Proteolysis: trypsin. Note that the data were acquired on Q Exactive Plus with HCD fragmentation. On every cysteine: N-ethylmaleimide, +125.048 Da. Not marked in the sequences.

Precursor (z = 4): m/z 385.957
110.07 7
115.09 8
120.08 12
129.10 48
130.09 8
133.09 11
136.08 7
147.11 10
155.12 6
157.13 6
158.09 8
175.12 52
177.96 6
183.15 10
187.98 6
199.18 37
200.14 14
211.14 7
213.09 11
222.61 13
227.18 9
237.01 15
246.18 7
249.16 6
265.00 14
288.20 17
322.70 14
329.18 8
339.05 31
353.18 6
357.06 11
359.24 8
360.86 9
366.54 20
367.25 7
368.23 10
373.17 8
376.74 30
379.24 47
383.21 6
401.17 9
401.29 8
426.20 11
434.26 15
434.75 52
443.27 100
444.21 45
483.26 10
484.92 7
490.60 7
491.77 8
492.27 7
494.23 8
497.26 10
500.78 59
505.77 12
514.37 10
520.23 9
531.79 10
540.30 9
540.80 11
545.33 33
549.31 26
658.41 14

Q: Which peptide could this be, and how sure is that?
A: {"AKEDPDQLREALR": "firm, 99%"}

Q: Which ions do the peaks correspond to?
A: y1-NH3 (158.09) | y1 (175.12) | b2 (200.14) | int. DP (213.09) | b4 2+ (222.61) | y2 (288.20) | y5 2+ (322.70) | b3 (329.18) | y3 (359.24) | y9 3+ (366.54) | int. KED (373.17) | y6 2+ (379.24) | b4-H2O (426.20) | y7-H2O 2+ (434.26) | y7-NH3 2+ (434.75) | y7 2+ (443.27) | b4 (444.21) | y12 3+ (490.60) | y8-H2O 2+ (491.77) | y8-NH3 2+ (492.27) | y8 2+ (500.78) | y9-H2O 2+ (540.30) | y9-NH3 2+ (540.80) | y9 2+ (549.31)

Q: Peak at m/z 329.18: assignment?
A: What appears at m/z 329.18 is b3, namely the first 3 residues (AKE), charge 1+.